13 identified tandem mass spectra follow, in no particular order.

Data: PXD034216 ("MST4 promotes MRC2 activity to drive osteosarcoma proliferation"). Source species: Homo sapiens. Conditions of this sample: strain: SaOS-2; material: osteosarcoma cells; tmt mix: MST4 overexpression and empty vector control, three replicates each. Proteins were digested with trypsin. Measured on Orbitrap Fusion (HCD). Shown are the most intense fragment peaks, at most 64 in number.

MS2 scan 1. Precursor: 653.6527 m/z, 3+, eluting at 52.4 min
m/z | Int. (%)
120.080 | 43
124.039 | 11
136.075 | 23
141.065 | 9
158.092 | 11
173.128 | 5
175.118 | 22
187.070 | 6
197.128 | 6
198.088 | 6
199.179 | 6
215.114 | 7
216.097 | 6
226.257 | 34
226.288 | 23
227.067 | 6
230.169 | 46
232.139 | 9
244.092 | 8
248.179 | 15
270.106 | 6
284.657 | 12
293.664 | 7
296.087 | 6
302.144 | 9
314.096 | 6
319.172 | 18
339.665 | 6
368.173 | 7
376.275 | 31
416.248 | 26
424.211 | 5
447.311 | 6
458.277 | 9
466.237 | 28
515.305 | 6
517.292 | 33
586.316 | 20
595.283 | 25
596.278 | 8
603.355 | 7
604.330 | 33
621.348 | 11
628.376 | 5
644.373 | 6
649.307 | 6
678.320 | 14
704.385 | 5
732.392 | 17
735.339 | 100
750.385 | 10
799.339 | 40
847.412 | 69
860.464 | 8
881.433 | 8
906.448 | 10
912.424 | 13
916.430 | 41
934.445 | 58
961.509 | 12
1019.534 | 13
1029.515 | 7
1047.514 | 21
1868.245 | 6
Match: [TMT6plex]-WTSQDSLLGM[Oxidation]EFSGR (prob. 0.99)
Identified fragments: y7-CH4SO (735.339) | b5 (847.412) | b6 (934.445) | tag ion (230.169) | imm. F (120.080) | b6-H2O (916.430) | y7 (799.339) | b2 (517.292) | b3 (604.330) | y4 (466.237) | b1 (416.248) | y5 (595.283) | y1 (175.118) | b7 (1047.514) | b3-H2O (586.316) | y3 (319.172) | b4 (732.392) | y12++ (678.320) | y8 (912.424) | a7 (1019.534) | y9-CH4SO (961.509) | y1-NH3 (158.092) | a6 (906.448) | y2 (232.139) | y3-NH3 (302.144) | internal-QD (244.092) | y2-NH3 (215.114) | b7-H2O (1029.515) | internal-SQ-H2O (198.088) | internal-SQ (216.097)

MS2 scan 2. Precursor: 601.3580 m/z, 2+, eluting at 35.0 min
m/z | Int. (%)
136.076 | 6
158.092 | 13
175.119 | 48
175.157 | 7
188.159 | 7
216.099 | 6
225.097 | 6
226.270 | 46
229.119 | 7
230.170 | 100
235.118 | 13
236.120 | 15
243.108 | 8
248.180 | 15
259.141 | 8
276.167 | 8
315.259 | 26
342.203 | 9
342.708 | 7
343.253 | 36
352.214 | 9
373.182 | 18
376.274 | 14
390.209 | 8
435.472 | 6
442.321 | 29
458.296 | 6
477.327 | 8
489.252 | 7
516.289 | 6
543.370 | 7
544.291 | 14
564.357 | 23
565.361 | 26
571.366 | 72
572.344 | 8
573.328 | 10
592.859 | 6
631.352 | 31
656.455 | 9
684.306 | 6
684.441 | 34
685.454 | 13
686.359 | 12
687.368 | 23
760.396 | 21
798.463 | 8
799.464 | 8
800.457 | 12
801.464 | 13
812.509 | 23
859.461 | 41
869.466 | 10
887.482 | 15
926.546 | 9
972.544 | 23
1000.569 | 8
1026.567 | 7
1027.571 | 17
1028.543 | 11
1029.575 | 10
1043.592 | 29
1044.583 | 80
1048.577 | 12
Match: [TMT6plex]-LVELQNTR (prob. 0.99)
Identified fragments: tag ion (230.170) | b3 (571.366) | y1 (175.119) | y7 (859.461) | b1 (343.253) | b4 (684.441) | y5 (631.352) | b2 (442.321) | a1 (315.259) | b5 (812.509) | y6 (760.396) | y3-NH3 (373.182) | y1-NH3 (158.092) | internal-VEL (342.203) | a4 (656.455) | b6 (926.546) | y2 (276.167) | y3 (390.209) | y2-NH3 (259.141) | a3 (543.370)

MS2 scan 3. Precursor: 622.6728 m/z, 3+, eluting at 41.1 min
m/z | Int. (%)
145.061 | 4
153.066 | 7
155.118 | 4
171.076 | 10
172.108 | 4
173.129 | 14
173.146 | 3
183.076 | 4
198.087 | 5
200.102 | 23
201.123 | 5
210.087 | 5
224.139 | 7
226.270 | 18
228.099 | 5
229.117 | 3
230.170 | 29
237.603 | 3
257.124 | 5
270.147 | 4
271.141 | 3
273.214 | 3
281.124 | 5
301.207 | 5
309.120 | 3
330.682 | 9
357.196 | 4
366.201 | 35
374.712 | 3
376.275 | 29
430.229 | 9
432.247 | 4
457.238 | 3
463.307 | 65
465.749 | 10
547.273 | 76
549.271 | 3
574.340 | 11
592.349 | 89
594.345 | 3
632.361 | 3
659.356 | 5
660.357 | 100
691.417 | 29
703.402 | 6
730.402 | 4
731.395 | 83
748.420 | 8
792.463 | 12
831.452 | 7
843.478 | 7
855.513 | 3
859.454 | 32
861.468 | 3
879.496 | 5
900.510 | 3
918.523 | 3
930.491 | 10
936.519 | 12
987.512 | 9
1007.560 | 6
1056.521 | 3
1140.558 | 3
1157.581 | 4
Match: [TMT6plex]-AMDLAQAGSTVESK[TMT6plex] (prob. 0.99)
Identified fragments: b4 (660.357) | y3 (592.349) | b5 (731.395) | b3 (547.273) | y2 (463.307) | b6 (859.454) | tag ion (230.170) | y1 (376.275) | y4 (691.417) | internal-AQ (200.102) | internal-TV-CO (173.129) | y7 (936.519) | y5 (792.463) | y3-H2O (574.340) | b7 (930.491) | b8 (987.512) | y8 (1007.560) | a5 (703.402) | y6 (879.496) | internal-TV (201.123) | b1 (301.207) | internal-QAG (257.124) | b10-H2O (1157.581) | internal-AQ-CO (172.108) | internal-GS (145.061) | b2 (432.247) | a1 (273.214) | internal-DL (229.117) | a4 (632.361) | internal-AQA (271.141)

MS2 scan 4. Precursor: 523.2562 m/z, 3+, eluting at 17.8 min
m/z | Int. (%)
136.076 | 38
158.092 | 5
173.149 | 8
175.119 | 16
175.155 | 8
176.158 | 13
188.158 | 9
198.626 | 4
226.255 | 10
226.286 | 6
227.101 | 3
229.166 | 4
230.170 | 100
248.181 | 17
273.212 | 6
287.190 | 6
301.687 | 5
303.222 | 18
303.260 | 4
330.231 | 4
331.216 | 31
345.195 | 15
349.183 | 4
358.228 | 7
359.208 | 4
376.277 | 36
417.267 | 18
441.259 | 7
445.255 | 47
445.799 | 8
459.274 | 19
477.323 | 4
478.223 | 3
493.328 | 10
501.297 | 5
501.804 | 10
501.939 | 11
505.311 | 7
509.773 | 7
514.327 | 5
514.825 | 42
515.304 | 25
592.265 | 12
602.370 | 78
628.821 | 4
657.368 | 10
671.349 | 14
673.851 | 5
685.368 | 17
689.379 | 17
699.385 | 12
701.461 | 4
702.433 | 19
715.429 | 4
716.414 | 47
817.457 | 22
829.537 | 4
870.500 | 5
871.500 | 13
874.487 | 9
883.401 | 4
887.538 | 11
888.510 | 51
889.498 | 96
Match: [TMT6plex]-QTPEYQNESSR (prob. 0.90)
Identified fragments: tag ion (230.170) | imm. Y (136.076) | b2 (459.274) | b4 (685.368) | y1 (175.119) | y5 (592.265) | b1 (358.228) | b2-H2O (441.259) | y1-NH3 (158.092) | y7 (883.401) | a1 (330.231) | y3 (349.183) | y4 (478.223)

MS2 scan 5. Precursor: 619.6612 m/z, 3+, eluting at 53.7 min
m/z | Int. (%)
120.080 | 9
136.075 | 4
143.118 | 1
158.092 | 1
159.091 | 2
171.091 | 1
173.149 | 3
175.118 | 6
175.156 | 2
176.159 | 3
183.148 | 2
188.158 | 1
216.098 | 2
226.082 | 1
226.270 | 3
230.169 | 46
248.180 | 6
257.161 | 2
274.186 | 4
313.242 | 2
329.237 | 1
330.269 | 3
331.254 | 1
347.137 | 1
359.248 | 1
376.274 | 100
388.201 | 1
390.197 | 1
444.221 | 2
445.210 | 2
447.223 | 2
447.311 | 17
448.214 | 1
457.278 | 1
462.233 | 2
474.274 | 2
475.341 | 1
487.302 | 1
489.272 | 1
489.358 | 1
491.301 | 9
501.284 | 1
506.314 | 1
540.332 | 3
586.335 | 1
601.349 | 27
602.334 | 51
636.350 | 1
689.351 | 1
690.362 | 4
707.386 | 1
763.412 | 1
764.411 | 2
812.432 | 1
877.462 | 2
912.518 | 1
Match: [TMT6plex]-SGGTTGIEAFAFGSGLR (prob. 0.90)
Identified fragments: tag ion (230.169) | imm. F (120.080) | y1 (175.118) | b6 (690.362) | y6 (636.350) | y7 (707.386) | y1-NH3 (158.092) | y5 (489.272)

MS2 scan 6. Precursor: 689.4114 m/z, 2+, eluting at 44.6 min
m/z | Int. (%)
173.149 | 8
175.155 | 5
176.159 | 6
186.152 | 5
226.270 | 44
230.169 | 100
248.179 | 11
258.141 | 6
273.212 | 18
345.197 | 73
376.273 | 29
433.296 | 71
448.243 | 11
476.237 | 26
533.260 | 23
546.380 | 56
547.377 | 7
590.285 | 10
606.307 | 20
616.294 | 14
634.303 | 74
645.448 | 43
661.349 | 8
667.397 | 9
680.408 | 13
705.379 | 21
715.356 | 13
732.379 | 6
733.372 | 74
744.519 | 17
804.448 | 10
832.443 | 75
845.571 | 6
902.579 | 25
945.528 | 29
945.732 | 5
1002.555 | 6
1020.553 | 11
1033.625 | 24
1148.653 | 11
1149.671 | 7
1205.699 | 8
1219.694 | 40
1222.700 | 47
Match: [TMT6plex]-DMGTVVLGK[TMT6plex] (prob. 0.99)
Identified fragments: tag ion (230.169) | b6 (832.443) | b5 (733.372) | b4 (634.303) | b1 (345.197) | y2 (433.296) | y3 (546.380) | y4 (645.448) | y1 (376.273) | b7 (945.528) | b2 (476.237) | y7 (902.579) | y8 (1033.625) | b3 (533.260) | a5 (705.379) | a4 (606.307) | y5 (744.519) | b4-H2O (616.294) | b5-H2O (715.356) | parent-H2O++ (680.408) | a2 (448.243) | a6 (804.448) | y6 (845.571) | b8 (1002.555)

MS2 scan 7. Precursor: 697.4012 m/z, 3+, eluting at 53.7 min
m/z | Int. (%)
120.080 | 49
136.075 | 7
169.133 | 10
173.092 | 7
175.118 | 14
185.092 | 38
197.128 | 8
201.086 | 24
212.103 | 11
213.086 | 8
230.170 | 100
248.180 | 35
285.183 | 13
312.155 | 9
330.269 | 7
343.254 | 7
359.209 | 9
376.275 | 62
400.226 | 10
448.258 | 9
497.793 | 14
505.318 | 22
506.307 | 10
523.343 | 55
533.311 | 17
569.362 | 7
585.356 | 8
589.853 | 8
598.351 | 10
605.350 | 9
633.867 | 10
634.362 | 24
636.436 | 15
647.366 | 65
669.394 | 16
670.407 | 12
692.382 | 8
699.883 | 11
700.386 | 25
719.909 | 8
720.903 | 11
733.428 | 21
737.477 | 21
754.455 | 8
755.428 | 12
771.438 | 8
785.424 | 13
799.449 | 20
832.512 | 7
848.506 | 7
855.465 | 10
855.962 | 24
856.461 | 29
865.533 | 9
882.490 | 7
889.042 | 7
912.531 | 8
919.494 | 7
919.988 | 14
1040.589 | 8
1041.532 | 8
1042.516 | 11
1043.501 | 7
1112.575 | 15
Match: [Acetyl]-AAEPNK[TMT6plex]TEIQTLFK[TMT6plex] (prob. 0.99)
Identified fragments: tag ion (230.170) | y1 (376.275) | y2 (523.343) | imm. F (120.080) | b2 (185.092) | y4 (737.477) | internal-PNK[TMT6plex]TE (799.449) | b8 (1112.575) | internal-PNK[TMT6plex]T (670.407) | y5 (865.533) | internal-PNK[TMT6plex]TEI (912.531) | internal-PNK[TMT6plex] (569.362) | b6 (882.490) | y5-NH3 (848.506)

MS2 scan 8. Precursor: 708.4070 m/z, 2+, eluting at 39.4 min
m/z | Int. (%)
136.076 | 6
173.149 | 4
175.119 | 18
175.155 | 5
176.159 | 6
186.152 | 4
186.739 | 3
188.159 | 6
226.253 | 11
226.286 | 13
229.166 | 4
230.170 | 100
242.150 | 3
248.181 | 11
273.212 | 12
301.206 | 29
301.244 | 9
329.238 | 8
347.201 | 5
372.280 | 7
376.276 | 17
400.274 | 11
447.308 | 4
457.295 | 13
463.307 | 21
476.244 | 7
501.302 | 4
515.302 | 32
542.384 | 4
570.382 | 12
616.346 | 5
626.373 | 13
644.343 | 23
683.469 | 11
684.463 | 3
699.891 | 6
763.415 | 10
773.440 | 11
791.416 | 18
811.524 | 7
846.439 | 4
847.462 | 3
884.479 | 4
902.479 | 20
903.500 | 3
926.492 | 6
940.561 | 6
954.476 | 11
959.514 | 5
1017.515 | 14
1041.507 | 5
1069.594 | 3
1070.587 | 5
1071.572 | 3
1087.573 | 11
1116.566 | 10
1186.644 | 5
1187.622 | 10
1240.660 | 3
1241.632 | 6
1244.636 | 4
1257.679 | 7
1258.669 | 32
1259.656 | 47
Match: [TMT6plex]-VQLLQEETAR (prob. 0.99)
Identified fragments: tag ion (230.170) | y1 (175.119) | b2 (457.295) | b3 (570.382) | y9 (1087.573) | b4 (683.469) | a1 (301.244) | b1 (329.238) | b5 (811.524) | y4 (476.244) | b6 (940.561) | parent-NH3++ (699.891) | y8 (959.514) | y3 (347.201) | y7 (846.439) | a3 (542.384) | b7 (1069.594)

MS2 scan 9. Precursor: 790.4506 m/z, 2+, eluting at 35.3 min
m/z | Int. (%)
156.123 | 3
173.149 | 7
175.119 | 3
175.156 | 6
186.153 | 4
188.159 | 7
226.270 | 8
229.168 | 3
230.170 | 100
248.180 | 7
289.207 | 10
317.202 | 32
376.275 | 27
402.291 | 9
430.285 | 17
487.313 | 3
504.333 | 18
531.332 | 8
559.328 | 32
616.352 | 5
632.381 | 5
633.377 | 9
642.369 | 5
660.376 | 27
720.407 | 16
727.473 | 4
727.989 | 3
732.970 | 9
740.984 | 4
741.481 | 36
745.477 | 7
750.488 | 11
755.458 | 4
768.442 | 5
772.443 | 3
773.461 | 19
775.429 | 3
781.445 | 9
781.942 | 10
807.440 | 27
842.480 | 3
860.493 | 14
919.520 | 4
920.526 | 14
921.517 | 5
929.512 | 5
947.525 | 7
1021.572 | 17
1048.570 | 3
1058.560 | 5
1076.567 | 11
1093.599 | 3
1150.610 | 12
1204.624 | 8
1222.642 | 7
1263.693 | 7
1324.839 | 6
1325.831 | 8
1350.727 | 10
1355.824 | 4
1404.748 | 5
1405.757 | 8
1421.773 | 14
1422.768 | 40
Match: [TMT6plex]-SLETLSSEQK[TMT6plex] (prob. 0.99)
Identified fragments: tag ion (230.170) | b3 (559.328) | b1 (317.202) | b4 (660.376) | y1 (376.275) | y5 (807.440) | b5 (773.461) | y2 (504.333) | b2 (430.285) | y7 (1021.572) | y4 (720.407) | y6 (920.526) | b6 (860.493) | y8 (1150.610) | b8 (1076.567) | parent-NH3++ (781.942) | a1 (289.207) | y3 (633.377) | a2 (402.291) | parent-H2O++ (781.445) | a3 (531.332) | b9 (1204.624) | y9 (1263.693) | b7 (947.525) | a4 (632.381) | b7-H2O (929.512) | b4-H2O (642.369) | y3-NH3 (616.352) | b8-H2O (1058.560) | a8 (1048.570) | b6-H2O (842.480)

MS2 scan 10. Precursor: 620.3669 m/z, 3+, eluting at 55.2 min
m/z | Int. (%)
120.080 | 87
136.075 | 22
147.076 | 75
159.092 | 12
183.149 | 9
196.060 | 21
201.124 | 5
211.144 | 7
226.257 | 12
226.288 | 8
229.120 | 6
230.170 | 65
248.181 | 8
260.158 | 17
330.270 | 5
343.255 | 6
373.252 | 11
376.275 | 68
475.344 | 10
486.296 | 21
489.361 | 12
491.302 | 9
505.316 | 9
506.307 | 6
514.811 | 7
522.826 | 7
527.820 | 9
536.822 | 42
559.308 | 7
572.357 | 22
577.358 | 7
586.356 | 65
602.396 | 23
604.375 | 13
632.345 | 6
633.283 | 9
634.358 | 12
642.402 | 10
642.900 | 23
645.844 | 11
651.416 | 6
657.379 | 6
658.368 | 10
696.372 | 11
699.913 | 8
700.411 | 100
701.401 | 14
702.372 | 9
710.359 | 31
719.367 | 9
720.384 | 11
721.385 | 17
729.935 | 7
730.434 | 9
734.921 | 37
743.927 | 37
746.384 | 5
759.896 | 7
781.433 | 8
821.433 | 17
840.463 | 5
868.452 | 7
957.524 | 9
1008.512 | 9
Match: [TMT6plex]-SAK[TMT6plex]PETVIDSLLQ (prob. 0.99)
Identified fragments: b9++ (700.411) | y1 (147.076) | b7++ (586.356) | tag ion (230.170) | b6++ (536.822) | b10++ (743.927) | b10-H2O++ (734.921) | b8++ (642.900) | b5++ (486.296) | y2 (260.158) | b3++ (373.252) | b6-H2O++ (527.820)

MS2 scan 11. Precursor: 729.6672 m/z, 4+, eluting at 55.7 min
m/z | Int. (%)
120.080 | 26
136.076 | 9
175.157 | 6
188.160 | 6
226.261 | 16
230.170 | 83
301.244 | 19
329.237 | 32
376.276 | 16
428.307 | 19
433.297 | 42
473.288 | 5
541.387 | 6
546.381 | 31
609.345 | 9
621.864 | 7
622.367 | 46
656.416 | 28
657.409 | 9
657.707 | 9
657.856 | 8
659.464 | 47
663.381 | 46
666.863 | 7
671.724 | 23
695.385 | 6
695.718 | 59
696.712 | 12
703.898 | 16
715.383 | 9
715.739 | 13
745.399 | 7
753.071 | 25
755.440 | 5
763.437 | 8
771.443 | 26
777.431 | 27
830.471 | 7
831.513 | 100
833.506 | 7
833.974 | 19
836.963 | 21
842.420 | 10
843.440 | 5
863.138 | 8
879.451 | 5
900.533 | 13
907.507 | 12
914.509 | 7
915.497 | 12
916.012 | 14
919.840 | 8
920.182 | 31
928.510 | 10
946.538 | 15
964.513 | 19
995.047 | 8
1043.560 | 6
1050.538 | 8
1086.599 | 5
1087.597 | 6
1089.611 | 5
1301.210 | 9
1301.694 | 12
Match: [TMT6plex]-VVLDDK[TMT6plex]DYFLFRDGDILGK[TMT6plex] (prob. 0.99)
Identified fragments: y6 (831.513) | tag ion (230.170) | b13+++ (695.718) | y4 (659.464) | b7++ (622.367) | y2 (433.297) | b1 (329.237) | y3 (546.381) | b4 (656.416) | b9++ (777.431) | b5 (771.443) | imm. F (120.080) | b15+++ (753.071) | y12++ (836.963) | a1 (301.244) | b2 (428.307) | b10++ (833.974) | b8++ (703.898) | y1 (376.276) | y7 (946.538) | y14+++ (715.739) | b11++ (907.507) | imm. Y (136.076) | y18+++ (863.138) | b3 (541.387) | b8-NH3++ (695.385) | y11++ (755.440) | internal-DK[TMT6plex] (473.288)

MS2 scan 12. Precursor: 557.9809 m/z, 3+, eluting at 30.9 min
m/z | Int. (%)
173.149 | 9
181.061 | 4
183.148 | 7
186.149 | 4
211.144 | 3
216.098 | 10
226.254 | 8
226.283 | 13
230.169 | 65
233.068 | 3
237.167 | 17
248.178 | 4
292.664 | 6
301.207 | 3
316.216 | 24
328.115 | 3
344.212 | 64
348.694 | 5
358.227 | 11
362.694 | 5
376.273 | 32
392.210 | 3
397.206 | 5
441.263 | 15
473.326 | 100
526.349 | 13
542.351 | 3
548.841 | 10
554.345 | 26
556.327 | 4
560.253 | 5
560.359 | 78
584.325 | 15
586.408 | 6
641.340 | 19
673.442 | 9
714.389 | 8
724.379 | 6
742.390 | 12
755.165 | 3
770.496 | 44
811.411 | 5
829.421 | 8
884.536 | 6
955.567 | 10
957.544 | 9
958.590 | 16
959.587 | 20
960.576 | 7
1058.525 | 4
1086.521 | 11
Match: [TMT6plex]-AGPEGTSQEIPK[TMT6plex] (prob. 0.99)
Identified fragments: y2 (473.326) | tag ion (230.169) | y1 (376.273) | b5 (641.340) | y2++ (237.167) | b4 (584.325) | b6 (742.390) | b9 (1086.521) | b2 (358.227) | b7 (829.421) | b6-H2O (724.379) | y3 (586.408) | b7-H2O (811.411) | a4 (556.327) | a9 (1058.525) | b1 (301.207)

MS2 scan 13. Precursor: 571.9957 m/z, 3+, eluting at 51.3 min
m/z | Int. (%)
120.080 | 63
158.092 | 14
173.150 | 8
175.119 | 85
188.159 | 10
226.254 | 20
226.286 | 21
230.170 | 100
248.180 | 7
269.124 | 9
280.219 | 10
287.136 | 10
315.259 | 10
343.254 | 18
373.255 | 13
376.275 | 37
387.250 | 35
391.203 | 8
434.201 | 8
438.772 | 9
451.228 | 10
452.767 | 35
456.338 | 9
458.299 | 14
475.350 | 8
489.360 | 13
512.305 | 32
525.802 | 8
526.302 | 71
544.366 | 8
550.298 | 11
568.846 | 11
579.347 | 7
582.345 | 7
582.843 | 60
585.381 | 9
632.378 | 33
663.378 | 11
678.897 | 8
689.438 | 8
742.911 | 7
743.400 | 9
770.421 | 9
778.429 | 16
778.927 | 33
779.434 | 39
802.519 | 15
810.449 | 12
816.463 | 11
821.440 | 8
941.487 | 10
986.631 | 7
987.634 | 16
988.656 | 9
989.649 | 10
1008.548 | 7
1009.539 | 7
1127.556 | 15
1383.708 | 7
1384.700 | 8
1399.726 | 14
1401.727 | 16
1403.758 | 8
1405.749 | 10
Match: [TMT6plex]-K[TMT6plex]GEMFLVFER (prob. 0.99)
Identified fragments: tag ion (230.170) | y1 (175.119) | b5++ (526.302) | imm. F (120.080) | b6++ (582.843) | b3++ (387.250) | b4++ (452.767) | b7++ (632.378) | y9 (1127.556) | y1-NH3 (158.092) | y6 (810.449) | y5 (663.378) | y4 (550.298) | y2-NH3 (287.136) | y3 (451.228) | y7 (941.487) | b9++ (770.421) | y3-NH3 (434.201)